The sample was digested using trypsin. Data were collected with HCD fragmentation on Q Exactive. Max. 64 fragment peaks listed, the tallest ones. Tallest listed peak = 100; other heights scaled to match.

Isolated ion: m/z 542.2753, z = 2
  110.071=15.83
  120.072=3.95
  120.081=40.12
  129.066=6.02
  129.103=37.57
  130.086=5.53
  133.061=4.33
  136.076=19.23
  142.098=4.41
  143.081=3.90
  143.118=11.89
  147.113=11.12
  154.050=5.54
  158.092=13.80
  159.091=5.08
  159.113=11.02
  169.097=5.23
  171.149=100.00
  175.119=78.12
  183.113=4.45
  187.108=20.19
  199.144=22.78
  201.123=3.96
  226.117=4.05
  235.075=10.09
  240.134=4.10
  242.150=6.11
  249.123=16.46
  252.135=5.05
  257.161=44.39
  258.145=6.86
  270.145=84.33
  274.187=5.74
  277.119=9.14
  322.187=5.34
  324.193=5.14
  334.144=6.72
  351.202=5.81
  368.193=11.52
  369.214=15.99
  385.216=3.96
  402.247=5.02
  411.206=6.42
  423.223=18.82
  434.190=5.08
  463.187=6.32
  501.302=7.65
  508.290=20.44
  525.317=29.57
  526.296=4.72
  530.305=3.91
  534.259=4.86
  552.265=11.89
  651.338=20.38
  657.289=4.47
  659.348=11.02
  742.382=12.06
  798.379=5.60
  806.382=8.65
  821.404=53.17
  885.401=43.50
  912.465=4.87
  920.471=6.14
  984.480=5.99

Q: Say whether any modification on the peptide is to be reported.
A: Yes. Modification list: oxidation on M4.

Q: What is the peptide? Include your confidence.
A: VVSM(ox)VEFEK [secure, 99%]

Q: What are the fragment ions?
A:
  147.113 y1
  423.223 y3
  552.265 y4
  651.338 y5
  798.379 y6
  885.401 y7
  984.480 y8
  199.144 b2
  129.103 y1-H2O
  130.086 y1-NH3
  258.145 y2-H2O
  534.259 y4-H2O
  821.404 y7-CH4SO
  920.471 y8-CH4SO
  369.214 b4-CH4SO
  171.149 a2
  334.144 VSM(ox) internal
  463.187 SM(ox)VE internal
  120.081 imm(F)

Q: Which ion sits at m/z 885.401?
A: Identity of m/z 885.401: y7 - the last 7 residues (SMVEFEK), charge 1+.